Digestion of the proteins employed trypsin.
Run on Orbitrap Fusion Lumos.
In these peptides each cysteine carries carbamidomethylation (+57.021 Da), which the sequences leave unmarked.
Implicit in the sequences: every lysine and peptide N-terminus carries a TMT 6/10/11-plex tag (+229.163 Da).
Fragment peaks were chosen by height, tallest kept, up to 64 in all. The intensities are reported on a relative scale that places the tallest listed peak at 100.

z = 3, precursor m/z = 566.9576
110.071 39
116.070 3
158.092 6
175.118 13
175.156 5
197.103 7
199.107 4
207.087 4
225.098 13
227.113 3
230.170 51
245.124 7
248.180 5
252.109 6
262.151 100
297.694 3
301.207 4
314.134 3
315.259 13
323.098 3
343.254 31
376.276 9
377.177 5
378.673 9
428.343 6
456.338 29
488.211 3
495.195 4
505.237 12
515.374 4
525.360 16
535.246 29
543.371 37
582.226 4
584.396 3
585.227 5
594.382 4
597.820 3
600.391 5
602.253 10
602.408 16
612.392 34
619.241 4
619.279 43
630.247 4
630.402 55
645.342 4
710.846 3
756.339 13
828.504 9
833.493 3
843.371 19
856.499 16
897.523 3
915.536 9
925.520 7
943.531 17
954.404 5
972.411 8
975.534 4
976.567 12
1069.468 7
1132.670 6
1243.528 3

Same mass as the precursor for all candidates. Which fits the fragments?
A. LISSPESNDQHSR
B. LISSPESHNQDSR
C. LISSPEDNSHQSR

LISSPESHNQDSR, candidate B. Count of matched b and y ions: 15 for A, 18 for B and 12 for C.

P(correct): 99%
Labelled peaks:
| m/z | ion |
|---|---|
| 110.071 | Imm-H |
| 158.092 | y1-17 |
| 175.118 | y1 |
| 197.103 | internal-SH-28 |
| 207.087 | internal-SH-18 |
| 225.098 | internal-SH |
| 230.170 | intact tag |
| 245.124 | y2-17 |
| 252.109 | internal-HN |
| 262.151 | y2 |
| 314.134 | internal-SPE |
| 315.259 | a1 |
| 343.254 | b1 |
| 377.177 | y3 |
| 378.673 | y6^2+ |
| 428.343 | a2 |
| 456.338 | b2 |
| 488.211 | y4-17 |
| 495.195 | internal-HNQD |
| 505.237 | y4 |
| 515.374 | a3 |
| 525.360 | b3-18 |
| 543.371 | b3 |
| 597.820 | b9^2+ |
| 602.253 | y5-17 |
| 602.408 | a4 |
| 612.392 | b4-18 |
| 619.279 | y5 |
| 630.402 | b4 |
| 710.846 | b11-17^2+ |
| 756.339 | y6 |
| 828.504 | a6 |
| 843.371 | y7 |
| 856.499 | b6 |
| 915.536 | a7 |
| 925.520 | b7-18 |
| 943.531 | b7 |
| 954.404 | y8-18 |
| 972.411 | y8 |
| 1069.468 | y9 |
| 1243.528 | y11 |